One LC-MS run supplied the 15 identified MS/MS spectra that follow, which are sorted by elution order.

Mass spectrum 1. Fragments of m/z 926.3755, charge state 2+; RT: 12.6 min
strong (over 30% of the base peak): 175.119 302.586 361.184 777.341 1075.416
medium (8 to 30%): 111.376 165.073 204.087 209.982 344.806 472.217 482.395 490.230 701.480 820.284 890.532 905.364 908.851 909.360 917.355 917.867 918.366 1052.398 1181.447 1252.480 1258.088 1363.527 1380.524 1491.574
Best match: GREEQAEC[Carbamidomethyl]DGTEEGER 0.99
Formula: C69H110N24O34S; Theoretical neutral mass: 1850.7337 Da; Intensity explained: 68%; Precursor neutral mass: 1850.736 Da
Peaks accounted for:
175.12	y1
361.18	y3
490.23	y4
777.34	y7
1052.40	y9
1181.45	y10
1252.48	y11
472.22	b4
1075.42	b9
1491.57	b13
1363.53	y12-17
917.87	p-17(2+)
918.37	p-17(2+)+i

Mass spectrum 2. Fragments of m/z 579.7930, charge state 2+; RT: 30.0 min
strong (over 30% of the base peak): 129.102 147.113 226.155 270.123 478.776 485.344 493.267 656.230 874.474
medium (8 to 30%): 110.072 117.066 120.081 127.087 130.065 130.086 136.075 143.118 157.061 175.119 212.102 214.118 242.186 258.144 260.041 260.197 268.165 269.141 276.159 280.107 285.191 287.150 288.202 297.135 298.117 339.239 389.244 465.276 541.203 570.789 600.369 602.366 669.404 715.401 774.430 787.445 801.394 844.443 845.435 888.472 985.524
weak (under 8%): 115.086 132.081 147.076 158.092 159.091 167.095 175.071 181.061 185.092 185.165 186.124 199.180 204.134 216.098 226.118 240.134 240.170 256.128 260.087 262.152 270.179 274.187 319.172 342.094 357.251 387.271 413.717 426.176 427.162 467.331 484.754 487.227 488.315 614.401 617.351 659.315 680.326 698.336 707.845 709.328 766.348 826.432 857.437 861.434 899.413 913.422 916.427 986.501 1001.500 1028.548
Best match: QWEDDPKLK 0.99
Formula: C52H79N13O17; Theoretical neutral mass: 1157.5717 Da; Intensity explained: 38%; Precursor neutral mass: 1157.571 Da
Peaks accounted for:
147.11	y1
260.20	y2
485.34	y4
600.37	y5
715.40	y6
844.44	y7
129.10	y1-18
130.09	y1-17
242.19	y2-18
467.33	y4-18
826.43	y7-18
413.72	y7-18(2+)
297.14	b2-18
298.12	b2-17
426.18	b3-18
427.16	b3-17
541.20	b4-18
656.23	b5-18
287.15	a2
570.79	p-18(2+)
339.24	int(PKL)
159.09	W immonium

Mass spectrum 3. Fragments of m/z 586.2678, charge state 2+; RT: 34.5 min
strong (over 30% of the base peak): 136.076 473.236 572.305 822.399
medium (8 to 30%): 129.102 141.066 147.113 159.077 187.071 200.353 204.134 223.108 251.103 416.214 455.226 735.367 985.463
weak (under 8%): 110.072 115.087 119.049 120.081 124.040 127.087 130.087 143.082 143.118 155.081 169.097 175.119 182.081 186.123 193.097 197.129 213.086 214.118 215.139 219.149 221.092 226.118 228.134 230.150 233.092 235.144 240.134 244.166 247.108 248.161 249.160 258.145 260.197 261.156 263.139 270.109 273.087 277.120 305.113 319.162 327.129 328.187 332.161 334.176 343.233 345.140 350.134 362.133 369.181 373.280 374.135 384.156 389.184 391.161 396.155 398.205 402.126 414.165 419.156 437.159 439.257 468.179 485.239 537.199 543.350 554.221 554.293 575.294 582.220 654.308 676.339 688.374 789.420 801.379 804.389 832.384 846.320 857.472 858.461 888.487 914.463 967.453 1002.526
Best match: GEYSYVGPDGK 0.99
Formula: C52H74N12O19; Theoretical neutral mass: 1170.5193 Da; Intensity explained: 73%; Precursor neutral mass: 1170.521 Da
Peaks accounted for:
147.11	y1
204.13	y2
319.16	y3
416.21	y4
473.24	y5
572.31	y6
735.37	y7
822.40	y8
985.46	y9
187.07	b2
350.13	b3
129.10	y1-18
130.09	y1-17
186.12	y2-18
398.21	y4-18
455.23	y5-18
554.29	y6-18
804.39	y8-18
967.45	y9-18
419.16	b4-18
582.22	b5-18
159.08	a2
127.09	int(GP-28)
155.08	int(GP)
213.09	int(PD)
223.11	int(YS-28)
233.09	int(YS-18)
235.14	int(YV-28)
251.10	int(YS)
263.14	int(YV)
270.11	int(GPD)
327.13	int(GPDG)
396.16	int(YSY-18)
414.17	int(YSY)
136.08	Y immonium

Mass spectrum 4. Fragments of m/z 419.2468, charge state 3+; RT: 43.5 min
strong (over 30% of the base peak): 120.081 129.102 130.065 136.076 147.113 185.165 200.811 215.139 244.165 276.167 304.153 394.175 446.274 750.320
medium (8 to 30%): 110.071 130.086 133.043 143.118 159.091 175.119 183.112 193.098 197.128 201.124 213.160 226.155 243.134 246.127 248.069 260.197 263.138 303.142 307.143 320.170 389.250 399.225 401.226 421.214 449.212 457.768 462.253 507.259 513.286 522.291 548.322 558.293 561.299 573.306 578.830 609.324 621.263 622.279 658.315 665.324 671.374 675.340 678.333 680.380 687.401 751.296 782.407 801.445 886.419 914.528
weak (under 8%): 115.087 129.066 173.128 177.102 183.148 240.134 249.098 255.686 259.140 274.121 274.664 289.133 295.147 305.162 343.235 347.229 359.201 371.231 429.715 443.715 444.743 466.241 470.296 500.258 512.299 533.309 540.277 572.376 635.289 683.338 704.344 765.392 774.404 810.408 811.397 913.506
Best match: VLELNDKTVPK 0.99
Formula: C56H98N14O18; Theoretical neutral mass: 1254.7184 Da; Intensity explained: 29%; Precursor neutral mass: 1254.719 Da
Peaks accounted for:
147.11	y1
244.17	y2
343.24	y3
572.38	y5
687.40	y6
801.45	y7
401.23	y7(2+)
914.53	y8
457.77	y8(2+)
522.29	y9(2+)
578.83	y10(2+)
213.16	b2
913.51	b8
129.10	y1-18
130.09	y1-17
226.16	y2-18
513.29	y9-18(2+)
185.17	a2

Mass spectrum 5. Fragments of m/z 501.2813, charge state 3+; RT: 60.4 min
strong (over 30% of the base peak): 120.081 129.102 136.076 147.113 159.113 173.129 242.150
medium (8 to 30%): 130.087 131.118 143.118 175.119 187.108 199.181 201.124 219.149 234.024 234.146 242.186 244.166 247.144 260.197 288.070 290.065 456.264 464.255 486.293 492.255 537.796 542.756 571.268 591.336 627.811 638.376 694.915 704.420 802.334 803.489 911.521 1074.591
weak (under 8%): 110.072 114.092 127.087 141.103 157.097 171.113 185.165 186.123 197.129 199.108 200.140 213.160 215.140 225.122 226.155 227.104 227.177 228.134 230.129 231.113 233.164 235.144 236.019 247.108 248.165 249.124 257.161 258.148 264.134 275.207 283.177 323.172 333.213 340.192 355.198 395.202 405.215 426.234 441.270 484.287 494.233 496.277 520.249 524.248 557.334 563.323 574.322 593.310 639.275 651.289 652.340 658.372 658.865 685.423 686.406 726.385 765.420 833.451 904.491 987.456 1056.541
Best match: SVLQYPEKAPEIK 0.99
Formula: C69H112N16O21; Theoretical neutral mass: 1500.8188 Da; Intensity explained: 36%; Precursor neutral mass: 1500.822 Da
Peaks accounted for:
147.11	y1
260.20	y2
486.29	y4
557.33	y5
685.42	y6
911.52	y8
456.26	y8(2+)
1074.59	y9
537.80	y9(2+)
658.37	y11(2+)
187.11	b2
129.10	y1-18
130.09	y1-17
242.19	y2-18
593.31	y10-17(2+)
464.26	b8-18(2+)
159.11	a2
355.20	int(PEK)
405.22	int(LQY)
426.23	int(PEKA)
136.08	Y immonium

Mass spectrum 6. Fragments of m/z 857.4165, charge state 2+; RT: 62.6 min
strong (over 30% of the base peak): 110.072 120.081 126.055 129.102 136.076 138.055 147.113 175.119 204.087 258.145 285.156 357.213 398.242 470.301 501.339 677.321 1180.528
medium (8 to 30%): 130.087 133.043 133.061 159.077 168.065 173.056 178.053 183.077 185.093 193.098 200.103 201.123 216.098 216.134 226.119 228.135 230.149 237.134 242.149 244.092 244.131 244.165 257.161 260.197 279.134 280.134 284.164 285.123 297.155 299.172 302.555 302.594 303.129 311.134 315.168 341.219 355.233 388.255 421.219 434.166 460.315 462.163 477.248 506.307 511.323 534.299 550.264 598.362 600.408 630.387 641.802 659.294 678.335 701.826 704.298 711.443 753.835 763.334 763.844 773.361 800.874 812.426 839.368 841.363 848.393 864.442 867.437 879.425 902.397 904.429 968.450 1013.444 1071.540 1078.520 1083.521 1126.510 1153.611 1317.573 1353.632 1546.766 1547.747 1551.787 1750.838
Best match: IPSVHPDVNYDAC[Carbamidomethyl]VK 0.90
Formula: C75H116N20O24S; Theoretical neutral mass: 1712.8192 Da; Intensity explained: 24%; Precursor neutral mass: 1712.818 Da
Peaks accounted for:
147.11	y1
477.25	y4
968.45	y8
1180.53	y10
1317.57	y11
659.29	y11(2+)
800.87	y14(2+)
534.30	b5
129.10	y1-18
130.09	y1-17
506.31	a5
110.07	H immonium
133.04	C(cam) immonium
136.08	Y immonium

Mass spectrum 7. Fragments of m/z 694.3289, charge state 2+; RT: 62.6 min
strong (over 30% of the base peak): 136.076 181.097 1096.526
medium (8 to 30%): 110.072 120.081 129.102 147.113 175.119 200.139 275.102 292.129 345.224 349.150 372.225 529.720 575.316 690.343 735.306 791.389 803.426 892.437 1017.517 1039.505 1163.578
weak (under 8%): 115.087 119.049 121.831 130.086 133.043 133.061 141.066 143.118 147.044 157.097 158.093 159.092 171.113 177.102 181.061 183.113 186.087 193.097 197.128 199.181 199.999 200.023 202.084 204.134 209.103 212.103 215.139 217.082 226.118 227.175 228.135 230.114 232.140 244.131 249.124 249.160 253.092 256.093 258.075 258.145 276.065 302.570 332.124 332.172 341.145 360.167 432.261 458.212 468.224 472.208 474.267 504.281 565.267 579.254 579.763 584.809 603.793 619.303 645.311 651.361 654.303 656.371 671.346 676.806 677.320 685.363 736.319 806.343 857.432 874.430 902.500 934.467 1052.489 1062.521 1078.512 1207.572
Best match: YQGFTTDTEIGR 0.99
Formula: C60H90N16O22; Theoretical neutral mass: 1386.6416 Da; Intensity explained: 52%; Precursor neutral mass: 1386.643 Da
Peaks accounted for:
175.12	y1
232.14	y2
345.22	y3
474.27	y4
575.32	y5
690.34	y6
791.39	y7
892.44	y8
1039.51	y9
1096.53	y10
292.13	b2
349.15	b3
158.09	y1-17
874.43	y8-18
1078.51	y10-18
603.79	y11-18(2+)
275.10	b2-17
332.12	b3-17
579.25	b5-18
143.12	int(IG-28)
171.11	int(IG)
186.09	int(QG)
217.08	int(TD)
249.12	int(FT)
120.08	F immonium
136.08	Y immonium

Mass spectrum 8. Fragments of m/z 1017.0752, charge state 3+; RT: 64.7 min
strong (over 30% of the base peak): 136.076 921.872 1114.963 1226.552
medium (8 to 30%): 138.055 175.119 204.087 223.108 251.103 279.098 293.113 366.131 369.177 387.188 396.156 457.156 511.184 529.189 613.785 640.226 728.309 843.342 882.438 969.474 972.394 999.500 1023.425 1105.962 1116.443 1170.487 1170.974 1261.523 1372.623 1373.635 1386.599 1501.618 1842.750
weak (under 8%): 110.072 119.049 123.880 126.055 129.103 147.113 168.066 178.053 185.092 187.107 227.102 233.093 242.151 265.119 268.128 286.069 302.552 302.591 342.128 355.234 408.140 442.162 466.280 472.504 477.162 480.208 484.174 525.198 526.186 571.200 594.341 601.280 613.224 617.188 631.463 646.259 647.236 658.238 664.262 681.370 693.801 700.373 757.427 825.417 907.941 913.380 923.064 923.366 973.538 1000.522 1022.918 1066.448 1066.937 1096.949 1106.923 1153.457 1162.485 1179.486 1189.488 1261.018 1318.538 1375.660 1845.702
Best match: YSYDYEPSTTPEDDC[Carbamidomethyl]PC[Carbamidomethyl]SGGSSGAYKR 0.99
Formula: C127H181N33O51S2; Theoretical neutral mass: 3048.2026 Da; Intensity explained: 68%; Precursor neutral mass: 3048.204 Da
Peaks accounted for:
175.12	y1
466.28	y3
594.34	y5
681.37	y6
825.42	y8
882.44	y9
969.47	y10
1226.55	y12
613.79	y12(2+)
1386.60	y13
693.80	y13(2+)
1501.62	y14
1842.75	y17
921.87	y17(2+)
972.39	y18(2+)
1022.92	y19(2+)
1066.45	y20(2+)
1114.96	y21(2+)
1179.49	y22(2+)
1261.02	y23(2+)
1318.54	y24(2+)
251.10	b2
529.19	b4
1105.96	y21-18(2+)
1170.49	y22-18(2+)
1170.97	y22-17(2+)
233.09	b2-18
396.16	b3-18
511.18	b4-18
1189.49	b10-18
223.11	a2
185.09	int(PS)
227.10	int(EP)
265.12	int(YE-28)
279.10	int(YD)
293.11	int(YE)
342.13	int(PED)
366.13	int(SYD)
387.19	int(PSTT)
408.14	int(DYE)
442.16	int(YDY)
457.16	int(PEDD)
571.20	int(YDYE)
617.19	int(PEDDC[Carbamidomethyl])
136.08	Y immonium
1023.43	y19(2+)+i
1261.52	y23(2+)+i

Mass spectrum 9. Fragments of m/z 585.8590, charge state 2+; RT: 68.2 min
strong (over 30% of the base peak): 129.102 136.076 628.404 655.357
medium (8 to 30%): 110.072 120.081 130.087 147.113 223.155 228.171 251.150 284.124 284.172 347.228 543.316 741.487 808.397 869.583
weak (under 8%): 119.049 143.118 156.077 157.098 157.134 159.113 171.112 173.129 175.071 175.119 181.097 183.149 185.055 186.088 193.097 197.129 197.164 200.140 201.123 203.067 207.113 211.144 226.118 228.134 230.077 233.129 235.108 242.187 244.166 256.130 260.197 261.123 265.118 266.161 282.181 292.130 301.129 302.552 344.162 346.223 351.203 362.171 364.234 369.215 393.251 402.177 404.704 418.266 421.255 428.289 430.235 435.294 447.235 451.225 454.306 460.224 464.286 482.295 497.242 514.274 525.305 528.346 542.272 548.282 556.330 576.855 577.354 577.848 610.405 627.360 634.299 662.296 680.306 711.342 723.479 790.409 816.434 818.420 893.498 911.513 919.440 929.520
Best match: DSVKIPIASLK 0.99
Formula: C53H95N13O16; Theoretical neutral mass: 1169.7020 Da; Intensity explained: 42%; Precursor neutral mass: 1169.703 Da
Peaks accounted for:
147.11	y1
260.20	y2
347.23	y3
418.27	y4
628.40	y6
741.49	y7
869.58	y8
435.29	y8(2+)
528.35	y10(2+)
203.07	b2
430.24	b4
543.32	b5
911.51	b9
129.10	y1-18
130.09	y1-17
242.19	y2-18
723.48	y7-18
185.06	b2-18
284.12	b3-18
525.31	b5-18
175.07	a2
576.86	p-18(2+)
282.18	int(PIA)
369.22	int(PIAS)
428.29	int(SVKI)
482.30	int(PIASL)
577.35	p-18(2+)+i
Probably co-isolated: HLLGYAYQPYTYHK, charge 3, m/z 585.30; its peaks: b2 251.15, y2 284.17, b3 364.23, b4 421.26, y3 447.24, y4 548.28, b6 655.36, y5 711.34, y6 808.40, b7 818.42

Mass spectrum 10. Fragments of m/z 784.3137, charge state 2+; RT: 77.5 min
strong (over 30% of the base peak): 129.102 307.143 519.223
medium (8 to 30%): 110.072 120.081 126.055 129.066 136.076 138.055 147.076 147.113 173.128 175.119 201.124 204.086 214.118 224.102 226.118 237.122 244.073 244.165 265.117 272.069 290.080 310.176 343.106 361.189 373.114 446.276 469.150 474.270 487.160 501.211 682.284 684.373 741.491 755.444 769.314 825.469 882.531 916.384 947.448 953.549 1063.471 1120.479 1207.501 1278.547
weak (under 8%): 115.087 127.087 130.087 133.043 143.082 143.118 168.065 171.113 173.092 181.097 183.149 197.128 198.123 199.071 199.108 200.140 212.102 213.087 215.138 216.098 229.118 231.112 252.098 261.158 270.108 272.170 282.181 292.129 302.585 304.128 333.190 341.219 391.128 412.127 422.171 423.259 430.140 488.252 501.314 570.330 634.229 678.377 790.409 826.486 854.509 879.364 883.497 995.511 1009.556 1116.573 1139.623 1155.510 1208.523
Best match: EC[Carbamidomethyl]ASGFFSYPDC[Carbamidomethyl]K 0.99
Formula: C68H94N16O23S2; Theoretical neutral mass: 1566.6119 Da; Intensity explained: 44%; Precursor neutral mass: 1566.613 Da
Peaks accounted for:
147.11	y1
307.14	y2
422.17	y3
519.22	y4
682.28	y5
769.31	y6
916.38	y7
1120.48	y9
1207.50	y10
1278.55	y11
290.08	b2
129.10	y1-18
130.09	y1-17
501.21	y4-18
272.07	b2-18
343.11	b3-18
430.14	b4-18
487.16	b5-18
634.23	b6-18
216.10	int(ASG)
292.13	int(SGF)
120.08	F immonium
133.04	C(cam) immonium
136.08	Y immonium

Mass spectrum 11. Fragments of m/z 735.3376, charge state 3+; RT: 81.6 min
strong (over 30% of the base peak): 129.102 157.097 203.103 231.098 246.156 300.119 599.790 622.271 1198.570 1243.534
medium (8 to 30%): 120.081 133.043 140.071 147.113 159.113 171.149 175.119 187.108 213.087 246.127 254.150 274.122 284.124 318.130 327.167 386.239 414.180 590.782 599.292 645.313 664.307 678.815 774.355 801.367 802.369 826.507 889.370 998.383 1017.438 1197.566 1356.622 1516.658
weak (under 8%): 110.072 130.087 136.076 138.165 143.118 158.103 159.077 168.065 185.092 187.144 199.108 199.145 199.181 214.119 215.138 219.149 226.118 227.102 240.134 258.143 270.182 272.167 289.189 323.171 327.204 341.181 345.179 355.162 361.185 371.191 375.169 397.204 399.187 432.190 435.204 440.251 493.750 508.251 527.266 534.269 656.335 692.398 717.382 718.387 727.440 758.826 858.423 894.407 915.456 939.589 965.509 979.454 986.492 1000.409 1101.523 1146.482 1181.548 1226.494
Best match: TESVGTIC[Carbamidomethyl]LPEQDEHFDAR 0.99
Formula: C92H142N26O35S; Theoretical neutral mass: 2202.9852 Da; Intensity explained: 62%; Precursor neutral mass: 2202.991 Da
Peaks accounted for:
175.12	y1
246.16	y2
361.19	y3
508.25	y4
645.31	y5
774.36	y6
1017.44	y8
1146.48	y9
1243.53	y10
622.27	y10(2+)
1356.62	y11
678.82	y11(2+)
1516.66	y12
758.83	y12(2+)
894.41	y15(2+)
231.10	b2
318.13	b3
1000.41	y8-17
213.09	b2-18
300.12	b3-18
399.19	b4-18
203.10	a2
129.10	int(VG-28)
157.10	int(VG)
159.08	int(GT)
159.11	int(SV-28)
187.11	int(SV)
187.14	int(TI-28)
199.11	int(PE-28)
215.14	int(TI)
227.10	int(PE)
240.13	int(VGT-18)
246.13	int(IC[Carbamidomethyl]-28)
258.14	int(VGT)
274.12	int(IC[Carbamidomethyl])
345.18	int(SVGT)
355.16	int(PEQ)
375.17	int(TIC[Carbamidomethyl])
414.18	int(EHF)
432.19	int(GTIC[Carbamidomethyl])
110.07	H immonium
120.08	F immonium
133.04	C(cam) immonium
158.10	int(VG)+i

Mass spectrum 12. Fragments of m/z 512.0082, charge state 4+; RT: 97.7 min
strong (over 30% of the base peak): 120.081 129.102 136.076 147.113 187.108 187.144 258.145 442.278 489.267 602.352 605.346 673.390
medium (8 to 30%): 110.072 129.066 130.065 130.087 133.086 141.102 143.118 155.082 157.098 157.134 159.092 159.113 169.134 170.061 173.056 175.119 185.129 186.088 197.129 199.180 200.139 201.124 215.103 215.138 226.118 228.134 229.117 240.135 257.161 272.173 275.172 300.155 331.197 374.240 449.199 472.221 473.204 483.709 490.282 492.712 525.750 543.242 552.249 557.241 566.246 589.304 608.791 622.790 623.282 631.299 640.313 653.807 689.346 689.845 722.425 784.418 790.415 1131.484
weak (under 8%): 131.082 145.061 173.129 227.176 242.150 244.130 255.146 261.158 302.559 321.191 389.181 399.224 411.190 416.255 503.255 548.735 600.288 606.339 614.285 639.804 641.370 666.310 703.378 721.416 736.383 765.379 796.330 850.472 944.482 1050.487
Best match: DKNDWHTSFLQALDVQK 0.99
Formula: C91H137N25O29; Theoretical neutral mass: 2044.0014 Da; Intensity explained: 45%; Precursor neutral mass: 2044.004 Da
Peaks accounted for:
147.11	y1
275.17	y2
374.24	y3
489.27	y4
602.35	y5
673.39	y6
244.13	b2
473.20	b4
796.33	b6
449.20	b7(2+)
492.71	b8(2+)
1131.48	b9
566.25	b9(2+)
622.79	b10(2+)
129.10	y1-18
130.09	y1-17
257.16	y2-18
258.15	y2-17
784.42	y7-17
226.12	b2-18
483.71	b8-18(2+)
557.24	b9-18(2+)
300.16	int(ALD)
399.22	int(ALDV)
110.07	H immonium
120.08	F immonium
159.09	W immonium

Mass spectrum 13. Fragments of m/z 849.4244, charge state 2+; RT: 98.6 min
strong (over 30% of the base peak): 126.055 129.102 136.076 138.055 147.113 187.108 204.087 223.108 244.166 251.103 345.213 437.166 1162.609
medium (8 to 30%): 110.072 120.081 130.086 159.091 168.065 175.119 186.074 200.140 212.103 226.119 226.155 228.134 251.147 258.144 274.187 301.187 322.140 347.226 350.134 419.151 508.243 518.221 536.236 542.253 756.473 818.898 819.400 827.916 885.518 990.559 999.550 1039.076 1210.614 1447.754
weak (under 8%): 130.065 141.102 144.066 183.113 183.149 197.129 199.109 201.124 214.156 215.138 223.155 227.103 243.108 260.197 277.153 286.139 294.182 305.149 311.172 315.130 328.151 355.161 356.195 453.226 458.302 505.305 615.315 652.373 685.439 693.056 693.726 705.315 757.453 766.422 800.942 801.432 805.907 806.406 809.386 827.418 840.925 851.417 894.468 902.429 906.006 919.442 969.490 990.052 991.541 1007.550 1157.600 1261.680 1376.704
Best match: SYADVYNEANLLTPK 0.99
Formula: C76H116N18O26; Theoretical neutral mass: 1696.8308 Da; Intensity explained: 47%; Precursor neutral mass: 1696.834 Da
Peaks accounted for:
147.11	y1
244.17	y2
345.21	y3
458.30	y4
999.55	y9
1162.61	y10
1261.68	y11
1376.70	y12
1447.75	y13
805.91	y14(2+)
251.10	b2
322.14	b3
437.17	b4
536.24	b5
129.10	y1-18
130.09	y1-17
226.16	y2-18
518.22	b5-18
223.11	a2
508.24	a5
197.13	int(LT-18)
199.11	int(TP)
200.14	int(NL-28)
215.14	int(LT)
228.13	int(NL)
286.14	int(ADV)
315.13	int(NEA)
350.13	int(YAD)
136.08	Y immonium
806.41	y14(2+)+i

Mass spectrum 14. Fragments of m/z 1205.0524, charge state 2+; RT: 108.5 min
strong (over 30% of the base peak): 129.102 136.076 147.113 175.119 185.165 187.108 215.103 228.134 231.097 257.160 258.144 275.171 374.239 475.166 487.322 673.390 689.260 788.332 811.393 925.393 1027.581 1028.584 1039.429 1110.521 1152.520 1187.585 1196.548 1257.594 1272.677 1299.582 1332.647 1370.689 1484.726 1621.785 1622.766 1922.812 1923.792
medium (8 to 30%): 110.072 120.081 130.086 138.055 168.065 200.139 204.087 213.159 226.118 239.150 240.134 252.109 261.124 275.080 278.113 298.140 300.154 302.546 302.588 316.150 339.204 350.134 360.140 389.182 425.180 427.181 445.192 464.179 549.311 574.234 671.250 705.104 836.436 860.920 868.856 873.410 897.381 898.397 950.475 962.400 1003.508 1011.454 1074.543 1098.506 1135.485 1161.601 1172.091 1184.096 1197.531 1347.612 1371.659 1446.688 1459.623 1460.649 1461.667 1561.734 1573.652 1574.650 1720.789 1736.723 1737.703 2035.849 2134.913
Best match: DVTEEDVHNLFC[Carbamidomethyl]NYGEIVQK 0.99
Formula: C104H157N27O37S; Theoretical neutral mass: 2408.0954 Da; Intensity explained: 71%; Precursor neutral mass: 2408.090 Da
Peaks accounted for:
147.11	y1
275.17	y2
374.24	y3
487.32	y4
673.39	y6
836.44	y7
950.48	y8
1110.52	y9
1257.59	y10
1370.69	y11
1484.73	y12
1621.79	y13
811.39	y13(2+)
860.92	y14(2+)
215.10	b2
316.15	b3
445.19	b4
574.23	b5
689.26	b6
788.33	b7
925.39	b8
1039.43	b9
1152.52	b10
1299.58	b11
1459.62	b12
1573.65	b13
1736.72	b14
868.86	b14(2+)
897.38	b15(2+)
1922.81	b16
2035.85	b17
2134.91	b18
129.10	y1-18
130.09	y1-17
257.16	y2-18
258.14	y2-17
298.14	b3-18
427.18	b4-18
671.25	b6-18
1135.49	b10-17
187.11	a2
1196.55	p-17(2+)
185.17	int(IV-28)
200.14	int(NL-28)
213.16	int(IV)
228.13	int(NL)
231.10	int(TE)
252.11	int(HN)
275.08	int(C[Carbamidomethyl]N)
278.11	int(NY)
300.15	int(GEI)
350.13	int(YGE)
360.14	int(TEE)
464.18	int(NYGE)
475.17	int(TEED)
110.07	H immonium
120.08	F immonium
136.08	Y immonium
1574.65	b13+i

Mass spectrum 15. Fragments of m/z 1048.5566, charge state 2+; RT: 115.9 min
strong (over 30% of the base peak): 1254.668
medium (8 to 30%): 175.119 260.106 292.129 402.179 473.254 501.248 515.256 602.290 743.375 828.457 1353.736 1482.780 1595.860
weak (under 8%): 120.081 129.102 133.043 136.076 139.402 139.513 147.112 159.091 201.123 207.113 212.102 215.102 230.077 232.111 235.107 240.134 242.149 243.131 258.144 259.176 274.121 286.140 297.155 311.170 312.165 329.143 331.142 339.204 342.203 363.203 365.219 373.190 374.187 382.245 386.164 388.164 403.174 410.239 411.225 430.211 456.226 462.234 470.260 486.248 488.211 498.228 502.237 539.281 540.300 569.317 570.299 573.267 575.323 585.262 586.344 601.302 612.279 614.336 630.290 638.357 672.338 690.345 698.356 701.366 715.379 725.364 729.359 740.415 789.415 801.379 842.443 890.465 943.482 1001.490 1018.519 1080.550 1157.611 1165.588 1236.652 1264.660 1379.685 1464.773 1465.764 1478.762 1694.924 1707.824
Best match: AGIC[Carbamidomethyl]VLEVPTIDLISPQDR 0.99
Formula: C91H154N24O30S; Theoretical neutral mass: 2095.0983 Da; Intensity explained: 60%; Precursor neutral mass: 2095.099 Da
Peaks accounted for:
175.12	y1
515.26	y4
602.29	y5
715.38	y6
828.46	y7
943.48	y8
1157.61	y10
1254.67	y11
1353.74	y12
1482.78	y13
1595.86	y14
1694.92	y15
242.15	b3
402.18	b4
501.25	b5
614.34	b6
743.38	b7
842.44	b8
498.23	y4-17
585.26	y5-17
1236.65	y11-18
1464.77	y13-18
1465.76	y13-17
725.36	b7-18
374.19	a4
473.25	a5
201.12	int(IS)
232.11	int(C[Carbamidomethyl]V-28)
260.11	int(C[Carbamidomethyl]V)
274.12	int(IC[Carbamidomethyl])
331.14	int(GIC[Carbamidomethyl])
342.20	int(VLE)
373.19	int(IC[Carbamidomethyl]V)
430.21	int(GIC[Carbamidomethyl]V)
540.30	int(PTIDL)
133.04	C(cam) immonium

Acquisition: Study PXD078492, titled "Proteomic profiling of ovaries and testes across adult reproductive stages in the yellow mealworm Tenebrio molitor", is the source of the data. The sample material stems from Tenebrio molitor. Sample conditions: material: ovary; time: 1 days post-eclosion. The proteins were cleaved with trypsin. The fragmentation method was HCD, and the measurements were made on Q Exactive HF.